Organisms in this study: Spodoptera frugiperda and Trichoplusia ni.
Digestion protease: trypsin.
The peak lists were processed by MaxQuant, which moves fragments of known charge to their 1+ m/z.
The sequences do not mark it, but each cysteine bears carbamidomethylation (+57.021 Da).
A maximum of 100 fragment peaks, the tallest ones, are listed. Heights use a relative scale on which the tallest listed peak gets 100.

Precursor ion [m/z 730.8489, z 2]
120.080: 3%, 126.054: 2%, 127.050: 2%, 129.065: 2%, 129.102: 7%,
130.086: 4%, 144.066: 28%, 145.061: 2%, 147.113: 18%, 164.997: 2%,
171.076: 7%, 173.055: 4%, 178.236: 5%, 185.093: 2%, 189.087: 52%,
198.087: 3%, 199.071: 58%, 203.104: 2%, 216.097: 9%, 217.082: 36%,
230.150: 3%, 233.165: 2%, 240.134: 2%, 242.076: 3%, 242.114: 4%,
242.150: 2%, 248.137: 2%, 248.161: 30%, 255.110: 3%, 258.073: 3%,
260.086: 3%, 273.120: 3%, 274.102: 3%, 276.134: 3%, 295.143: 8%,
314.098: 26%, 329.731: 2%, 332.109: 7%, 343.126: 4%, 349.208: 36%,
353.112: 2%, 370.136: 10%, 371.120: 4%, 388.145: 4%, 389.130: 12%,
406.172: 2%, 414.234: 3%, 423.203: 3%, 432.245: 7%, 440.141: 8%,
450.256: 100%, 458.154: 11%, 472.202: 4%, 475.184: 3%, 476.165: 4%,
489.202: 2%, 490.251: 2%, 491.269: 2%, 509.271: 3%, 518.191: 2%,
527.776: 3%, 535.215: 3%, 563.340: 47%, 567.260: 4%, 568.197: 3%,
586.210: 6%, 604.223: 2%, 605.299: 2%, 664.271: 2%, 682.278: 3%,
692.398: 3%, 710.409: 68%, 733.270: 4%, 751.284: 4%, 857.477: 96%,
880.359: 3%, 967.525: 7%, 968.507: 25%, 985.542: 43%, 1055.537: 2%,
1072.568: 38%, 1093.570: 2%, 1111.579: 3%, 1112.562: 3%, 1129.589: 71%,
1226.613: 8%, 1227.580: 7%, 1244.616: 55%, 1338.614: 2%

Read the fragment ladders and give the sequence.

The precursor appears at m/z 730.8489 with charge 2+; its neutral mass is 1459.683 Da.

We read the y series from the C-terminus, starting from water plus a proton (19.018):
y1 147.113: +128.095 = K
y2 248.161: +101.048 = T
y3 349.208: +101.047 = T
y4 450.256: +101.048 = T
y5 563.340: +113.084 = L/I
y6 710.409: +147.069 = F
y7 857.477: +147.068 = F
y8 985.542: +128.065 = Q
y9 1072.568: +87.026 = S
y10 1129.589: +57.021 = G
y11 1244.616: +115.027 = tentatively D
Difference between MH+ and the last y ion: 216.07 = a gap that could be D + T, or E + S

In the b series, reading runs from the N-terminus and begins at a proton (1.007):
b2 217.082: +216.075 = a gap that could be D + T, or E + S
b3 332.109: +115.027 = tentatively D
b4 389.130: +57.021 = G
b5 476.165: +87.035 = S
b6 604.223: +128.058 = Q
b7 751.284: +147.061 = F

Reading, N- to C-terminus: {216.075}{115.027}GSQFFLTTTK (unresolved stretches are given as masses). L stands for leucine or isoleucine, which have the same mass.

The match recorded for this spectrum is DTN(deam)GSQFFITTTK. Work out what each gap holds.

216.075 = DT (calculated 216.075)
115.027 = N(deam) (calculated 115.027)
Total: 1459.683 Da calculated, 1459.683 Da from the precursor.

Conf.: very strong, 99%
Interpreted peaks: 450.256 y4, 857.477 y7, 1129.589 y10, 710.409 y6, 199.071 b2-H2O, 1244.616 y11, 189.087 a2, 563.340 y5, 985.542 y8, 1072.568 y9, 349.208 y3, 217.082 b2, 248.161 y2, 314.098 b3-H2O, 968.507 y8-NH3, 147.113 y1, 389.130 b4, 458.154 b5-H2O, 216.097 int(SQ), 1226.613 y11-H2O, 295.143 int(FF), 967.525 y8-H2O, 332.109 b3, 1227.580 y11-NH3, 129.102 y1-H2O, 432.245 y4-H2O, 586.210 b6-H2O, 751.284 b7, 173.055 int(N(deam)G), 371.120 b4-H2O, 388.145 int(N(deam)GSQ), 476.165 b5, 130.086 y1-NH3, 198.087 int(SQ-H2O), 423.203 int(QFF), 120.080 imm(F), 255.110 int(GSQ-H2O), 276.134 int(QF), 1111.579 y10-H2O, 242.076 int(N(deam)GS-H2O), 274.102 int(TN(deam)G), 1112.562 y10-NH3, 230.150 y2-H2O, 692.398 y6-H2O, 260.086 int(N(deam)GS), 273.120 int(GSQ), 203.104 int(TT), 185.093 int(TT-H2O), 1055.537 y9-NH3, 604.223 b6, 127.050 int(GS-H2O), 145.061 int(GS)